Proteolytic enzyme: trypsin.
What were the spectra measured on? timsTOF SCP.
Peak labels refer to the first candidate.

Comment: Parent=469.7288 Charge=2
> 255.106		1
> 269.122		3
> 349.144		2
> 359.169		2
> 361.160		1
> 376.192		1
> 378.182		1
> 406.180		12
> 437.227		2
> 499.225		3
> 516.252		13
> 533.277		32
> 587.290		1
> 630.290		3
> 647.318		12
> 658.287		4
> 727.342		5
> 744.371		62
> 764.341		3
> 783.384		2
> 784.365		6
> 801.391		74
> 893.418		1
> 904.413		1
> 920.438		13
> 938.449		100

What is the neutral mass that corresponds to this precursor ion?
From (m/z − 1.00728) × 2 we get 937.443 Da.

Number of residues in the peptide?
Number of residues: 8.

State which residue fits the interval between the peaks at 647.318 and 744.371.
They sit 97.053 apart, and that matches proline (P) (residue mass 97.053).

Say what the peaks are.
269.12 int GPN | 359.17 int NPF | 378.18 a4 | 406.18 b4 | 516.25 y4-NH3 | 533.28 y4 | 630.29 y5-NH3 | 647.32 y5 | 727.34 y6-NH3 | 744.37 y6 | 764.34 b7 | 784.37 y7-NH3 | 801.39 y7 | 938.45 p

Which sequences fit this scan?
HGPNPFNR
How sure: 99%